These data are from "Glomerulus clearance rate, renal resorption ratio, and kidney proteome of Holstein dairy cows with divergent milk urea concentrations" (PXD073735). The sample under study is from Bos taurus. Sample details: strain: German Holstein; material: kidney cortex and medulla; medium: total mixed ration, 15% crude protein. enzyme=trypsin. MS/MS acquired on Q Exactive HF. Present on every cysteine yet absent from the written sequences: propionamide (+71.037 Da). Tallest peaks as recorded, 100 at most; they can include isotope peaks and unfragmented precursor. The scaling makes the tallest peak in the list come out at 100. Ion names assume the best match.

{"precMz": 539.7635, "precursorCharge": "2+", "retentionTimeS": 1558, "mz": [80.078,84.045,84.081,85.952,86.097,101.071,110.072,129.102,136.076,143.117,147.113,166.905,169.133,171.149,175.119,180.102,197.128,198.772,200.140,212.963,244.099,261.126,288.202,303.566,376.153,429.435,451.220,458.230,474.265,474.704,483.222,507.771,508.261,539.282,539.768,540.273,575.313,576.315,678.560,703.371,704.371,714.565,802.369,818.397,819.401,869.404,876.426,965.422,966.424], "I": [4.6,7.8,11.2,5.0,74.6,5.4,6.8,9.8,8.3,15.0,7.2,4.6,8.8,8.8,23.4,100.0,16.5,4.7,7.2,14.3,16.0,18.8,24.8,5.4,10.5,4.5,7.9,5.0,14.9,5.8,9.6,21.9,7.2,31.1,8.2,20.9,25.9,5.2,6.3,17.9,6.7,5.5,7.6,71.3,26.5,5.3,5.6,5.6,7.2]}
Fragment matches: 175.119 is y1 +R | 288.202 is y2 +I | 474.265 is y4 +GE | 575.313 is y5 +T | 703.371 is y6 +Q | 818.397 is y7 +D | 483.222 is y8++ +M(ox) | 261.126 is b2 +LM(ox) | 376.153 is b3 +D | 451.220 is y8-CH4SO++ | 474.704 is y8-NH3++ | 197.128 is b2-CH4SO | 84.045 is imm(E-H2O) | 86.097 is imm(L/I) | 101.071 is imm(Q) | 576.315 is y5 isotope | 704.371 is y6 isotope | 819.401 is y7 isotope
Rank 1: LM(ox)DQTGEIR
Reliability: 50%
Could also be: LM(ox)DQTGELR (confidence 50%)